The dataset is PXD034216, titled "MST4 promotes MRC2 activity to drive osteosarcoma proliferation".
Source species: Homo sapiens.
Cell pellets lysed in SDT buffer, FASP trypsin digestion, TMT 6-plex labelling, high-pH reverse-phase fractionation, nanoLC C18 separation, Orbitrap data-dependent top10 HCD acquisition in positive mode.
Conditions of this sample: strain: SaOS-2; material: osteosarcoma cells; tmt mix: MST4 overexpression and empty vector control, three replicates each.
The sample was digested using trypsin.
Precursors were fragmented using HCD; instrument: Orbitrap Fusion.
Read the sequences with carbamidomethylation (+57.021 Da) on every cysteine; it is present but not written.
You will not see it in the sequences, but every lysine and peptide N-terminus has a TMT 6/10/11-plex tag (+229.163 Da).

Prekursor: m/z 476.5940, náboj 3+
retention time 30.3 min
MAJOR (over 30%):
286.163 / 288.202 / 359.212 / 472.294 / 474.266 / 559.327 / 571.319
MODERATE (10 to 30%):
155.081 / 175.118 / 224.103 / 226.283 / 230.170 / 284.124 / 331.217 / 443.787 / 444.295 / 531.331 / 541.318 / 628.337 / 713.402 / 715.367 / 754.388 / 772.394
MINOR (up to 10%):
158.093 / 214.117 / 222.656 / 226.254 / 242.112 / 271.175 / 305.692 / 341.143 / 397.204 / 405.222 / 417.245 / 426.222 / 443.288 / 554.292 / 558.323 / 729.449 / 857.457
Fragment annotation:
- y1 +R, 175.118
- y2 +I, 288.202
- y3 +E, 417.245
- y4 +G, 474.266
- y5 +P, 571.319
- y5(2+), 286.163
- y6 +G, 628.337
- y7 +S, 715.367
- y8 +G, 772.394
- b1 +E, 359.212
- b2 +I, 472.294
- b3 +S, 559.327
- b5 +PG, 713.402
- b7 +SG, 857.457
- y1-NH3, 158.093
- y2-NH3, 271.175
- y5-NH3, 554.292
- y8-H2O, 754.388
- y9-H2O(2+), 426.222
- b3-H2O, 541.318
- a1, 331.217
- a3, 531.331
- internal PG, 155.081
- internal SPG-H2O, 224.103
- internal SPG, 242.112
- internal PGE, 284.124
- internal GPGE, 341.143
- internal PGEI, 397.204
- tag ion, 230.170
Candidate peptides:
1. EISPGSGPGEIR (confidence 0.99)
Formula: C58[13C]4H103N16[15N]O21 | Calculated mass: 1426.7619 Da | Mass error: -1.2 ppm | Intensity explained: 86% | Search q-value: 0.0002 | Protein: Band 4.1-like protein 2 (EPB41L2, O43491) | Protein positions: 713-724 | Precursor neutral mass: 1426.760 Da